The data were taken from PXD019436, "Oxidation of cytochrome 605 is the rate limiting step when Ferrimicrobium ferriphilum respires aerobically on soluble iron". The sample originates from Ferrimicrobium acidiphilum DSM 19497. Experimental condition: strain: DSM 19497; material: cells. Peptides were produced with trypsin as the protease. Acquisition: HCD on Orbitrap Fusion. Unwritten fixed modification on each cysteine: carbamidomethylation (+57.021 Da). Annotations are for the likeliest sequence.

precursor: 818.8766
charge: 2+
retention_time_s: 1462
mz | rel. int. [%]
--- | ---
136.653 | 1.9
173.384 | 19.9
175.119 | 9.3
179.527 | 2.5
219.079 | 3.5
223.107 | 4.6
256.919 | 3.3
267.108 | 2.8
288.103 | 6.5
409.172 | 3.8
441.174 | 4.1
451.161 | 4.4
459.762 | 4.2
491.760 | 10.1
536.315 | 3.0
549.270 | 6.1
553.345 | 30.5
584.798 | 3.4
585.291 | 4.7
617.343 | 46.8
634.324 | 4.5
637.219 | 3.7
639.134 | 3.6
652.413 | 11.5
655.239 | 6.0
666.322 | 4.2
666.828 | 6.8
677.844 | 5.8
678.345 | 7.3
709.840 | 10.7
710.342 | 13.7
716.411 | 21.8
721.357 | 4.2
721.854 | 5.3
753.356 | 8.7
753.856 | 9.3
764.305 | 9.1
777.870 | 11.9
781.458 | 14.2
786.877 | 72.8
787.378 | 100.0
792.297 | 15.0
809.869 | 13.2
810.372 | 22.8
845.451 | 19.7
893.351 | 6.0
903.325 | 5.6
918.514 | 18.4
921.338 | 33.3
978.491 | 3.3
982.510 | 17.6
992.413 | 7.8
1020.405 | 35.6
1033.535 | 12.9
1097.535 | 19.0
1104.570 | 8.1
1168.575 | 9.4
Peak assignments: 175.119 (y1), 219.079 (b2), 267.108 (internal-HE), 288.103 (b3-H2O), 409.172 (internal-SSYA), 451.161 (b4-H2O), 459.762 (y8-CH4SO^2), 491.760 (y8^2), 549.270 (y9^2), 553.345 (y5-CH4SO), 584.798 (y10^2), 617.343 (y5), 634.324 (y11-CH4SO^2), 652.413 (y6-CH4SO), 655.239 (b6), 666.322 (y11^2), 677.844 (y12-CH4SO^2), 678.345 (y12-CH4SO^2 isotope), 709.840 (y12^2), 710.342 (y12^2 isotope), 716.411 (y6), 721.357 (y13-CH4SO^2), 721.854 (y13-CH4SO^2 isotope), 753.356 (y13^2), 753.856 (y13^2 isotope), 764.305 (a7), 781.458 (y7-CH4SO), 786.877 (p-CH4SO^2), 787.378 (p-CH4SO^2 isotope), 792.297 (b7), 809.869 (p-H2O^2), 810.372 (p-H2O^2 isotope), 845.451 (y7), 903.325 (b8-H2O), 918.514 (y8-CH4SO), 921.338 (b8), 982.510 (y8), 992.413 (a9), 1020.405 (b9), 1033.535 (y9-CH4SO), 1097.535 (y9), 1104.570 (y10-CH4SO), 1168.575 (y10)
Possible identities:
  MSSYADHEVPVM[+15.9949]VR [very high]
Formula: C69H109N19O23S2 | Precursor mass error: +0.1 ppm | Intensity explained: 90% | Cleavages seen: 10 of 13 | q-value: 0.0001 | Organism: Ferrimicrobium acidiphilum